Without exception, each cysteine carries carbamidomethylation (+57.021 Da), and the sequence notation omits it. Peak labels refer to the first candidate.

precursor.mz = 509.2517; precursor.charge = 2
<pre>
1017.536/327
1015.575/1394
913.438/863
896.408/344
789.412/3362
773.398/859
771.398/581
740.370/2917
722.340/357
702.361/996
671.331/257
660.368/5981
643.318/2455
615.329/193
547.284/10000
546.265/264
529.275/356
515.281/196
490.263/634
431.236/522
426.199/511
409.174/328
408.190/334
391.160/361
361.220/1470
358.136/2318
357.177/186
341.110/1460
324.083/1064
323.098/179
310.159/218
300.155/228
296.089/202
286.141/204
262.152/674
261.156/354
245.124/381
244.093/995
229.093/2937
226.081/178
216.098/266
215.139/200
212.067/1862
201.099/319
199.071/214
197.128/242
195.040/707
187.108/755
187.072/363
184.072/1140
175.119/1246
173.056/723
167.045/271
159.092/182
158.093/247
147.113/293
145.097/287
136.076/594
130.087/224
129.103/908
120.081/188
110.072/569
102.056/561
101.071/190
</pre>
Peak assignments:
175.119,y(1) +R
262.152,y(2) +S
361.220,y(3) +V
490.263,y(4) +E
547.284,y(5) +G
660.368,y(6) +I
789.412,y(7) +E
229.093,b(2) +NN
358.136,b(3) +E
158.093,y(1)-NH3
245.124,y(2)-NH3
529.275,y(5)-H2O
771.398,y(7)-H2O
212.067,b(2)-NH3
341.110,b(3)-NH3
201.099,a(2)
187.072,int(GE)
187.108,int(VS)
216.098,int(NE-CO)
226.081,int(NE-H2O)
244.093,int(NE)
286.141,int(GEV)
300.155,int(EIG)
357.177,int(NEI)
102.056,imm. E
Putative IDs:
#1 NNEIGEVSR (confidence 99%)
Mass error: +0.2 ppm | Matched intensity: 63% | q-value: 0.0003 | Protein: RNA-binding protein, putative (Tb09.211.0560, Q38EA2) | Stretches of unproven order: none

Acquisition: The sample under study is from Trypanosoma brucei. Sample conditions: material: cells; time: bloodstream form. The protease here was trypsin. The data come from Q Exactive. The software merged each recognised isotope cluster into one peak at charge 1.